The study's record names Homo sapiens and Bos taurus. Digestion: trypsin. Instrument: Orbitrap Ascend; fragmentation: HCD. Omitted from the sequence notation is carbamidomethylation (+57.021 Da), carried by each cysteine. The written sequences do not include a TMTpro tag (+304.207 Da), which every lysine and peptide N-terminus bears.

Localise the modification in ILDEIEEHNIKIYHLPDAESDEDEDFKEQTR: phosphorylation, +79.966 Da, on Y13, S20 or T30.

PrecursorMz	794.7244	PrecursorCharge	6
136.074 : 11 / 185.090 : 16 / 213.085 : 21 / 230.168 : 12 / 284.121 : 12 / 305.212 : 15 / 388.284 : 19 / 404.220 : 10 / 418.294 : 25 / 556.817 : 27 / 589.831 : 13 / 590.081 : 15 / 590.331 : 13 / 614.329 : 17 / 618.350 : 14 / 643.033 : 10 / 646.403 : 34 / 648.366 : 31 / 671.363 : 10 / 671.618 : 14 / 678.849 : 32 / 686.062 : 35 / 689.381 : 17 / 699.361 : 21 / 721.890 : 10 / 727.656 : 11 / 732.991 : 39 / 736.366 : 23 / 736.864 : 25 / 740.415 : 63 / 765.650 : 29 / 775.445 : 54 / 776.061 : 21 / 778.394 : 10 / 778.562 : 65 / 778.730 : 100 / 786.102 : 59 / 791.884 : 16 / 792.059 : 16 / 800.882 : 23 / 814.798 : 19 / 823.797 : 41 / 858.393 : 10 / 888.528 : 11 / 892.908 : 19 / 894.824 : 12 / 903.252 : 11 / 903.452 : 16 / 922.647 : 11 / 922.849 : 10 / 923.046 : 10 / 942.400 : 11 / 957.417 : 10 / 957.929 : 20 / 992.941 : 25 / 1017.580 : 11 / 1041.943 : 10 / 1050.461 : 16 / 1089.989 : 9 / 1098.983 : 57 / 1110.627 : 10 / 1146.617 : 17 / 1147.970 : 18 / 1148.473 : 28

On the basis of b13(3+) at 740.415, b14(3+) at 786.102 and b15(3+) at 823.797, the site that fits is S20, not Y13. A fit to y6(2+) at 556.817, y8(2+) at 678.849 and y10(2+) at 800.882 is obtained with S20 and not with T30. Position of the modification: S20. Written out: ILDEIEEHNIKIYHLPDAES(+79.97)DEDEDFKEQTR.

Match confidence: 99%
Identified fragments: immonium Y at 136.07 | int. PD-28 at 185.09 | int. PD at 213.09 | int. PDA at 284.12 | whole tag at 305.21 | y3 at 404.22 | b1 at 418.29 | y6(2+) at 556.82 | y7(2+) at 614.33 | b3 at 646.40 | b11(3+) at 648.37 | y8(2+) at 678.85 | b12(3+) at 686.06 | b9(2+) at 699.36 | y9(2+) at 736.37 | y9(2+) isotope at 736.86 | b13(3+) at 740.42 | y16(3+) at 765.65 | b4 at 775.45 | p-98(6+) at 778.39 | b14(3+) at 786.10 | p-17(6+) at 791.88 | y10(2+) at 800.88 | b15(3+) at 823.80 | y11(2+) at 858.39 | b5 at 888.53 | y12-98(2+) at 892.91 | y14-98(2+) at 992.94 | b6 at 1017.58 | y14(2+) at 1041.94 | y15-98(2+) at 1050.46 | y16-98(2+) at 1098.98 | b7 at 1146.62 | y16(2+) at 1147.97 | y16(2+) isotope at 1148.47